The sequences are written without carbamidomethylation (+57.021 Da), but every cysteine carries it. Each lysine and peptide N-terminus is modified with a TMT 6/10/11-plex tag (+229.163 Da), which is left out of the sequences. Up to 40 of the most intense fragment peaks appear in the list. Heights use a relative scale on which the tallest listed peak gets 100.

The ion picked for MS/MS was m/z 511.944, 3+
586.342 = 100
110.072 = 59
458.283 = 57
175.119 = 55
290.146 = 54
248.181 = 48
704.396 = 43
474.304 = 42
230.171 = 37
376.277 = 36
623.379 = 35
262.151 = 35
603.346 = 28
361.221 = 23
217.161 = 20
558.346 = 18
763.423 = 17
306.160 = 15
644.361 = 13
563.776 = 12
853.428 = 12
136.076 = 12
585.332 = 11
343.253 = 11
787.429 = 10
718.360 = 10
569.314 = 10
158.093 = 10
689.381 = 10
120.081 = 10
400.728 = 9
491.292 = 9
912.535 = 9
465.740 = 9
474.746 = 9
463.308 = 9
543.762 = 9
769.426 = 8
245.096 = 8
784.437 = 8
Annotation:
175.119,y_1
262.151,y_2
361.221,y_3
474.304,y_4
603.346,y_5
704.396,y_6
474.746,y_8 2+
343.253,b_1
458.283,b_2
586.342,b_3
158.093,y_1-NH3
585.332,y_5-H2O
787.429,y_7-CH4SO
465.740,y_8-H2O 2+
569.314,b_3-NH3
558.346,a_3
245.096,int. PM[Oxidation]
230.171,tag ion
Top candidate: LDQPM[Oxidation]TEIVSR
Probability correct: 99%
PTMs: oxidation on M5; Molecular formula: C62[13C]4H113N16[15N]O22S; Explained intensity: 55%; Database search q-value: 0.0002; Precursor neutral mass: 1532.810 Da; Residues the ladder does not order: P4-M5

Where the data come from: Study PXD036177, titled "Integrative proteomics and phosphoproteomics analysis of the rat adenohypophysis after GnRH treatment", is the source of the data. Sampled organism(s): Rattus norvegicus. Sample details: material: adenohypophysis; multiplexed conditions: negative control and GnRH (gonadorelin) treated. Proteins were cut into peptides with trypsin. These are HCD spectra acquired on Q Exactive HF.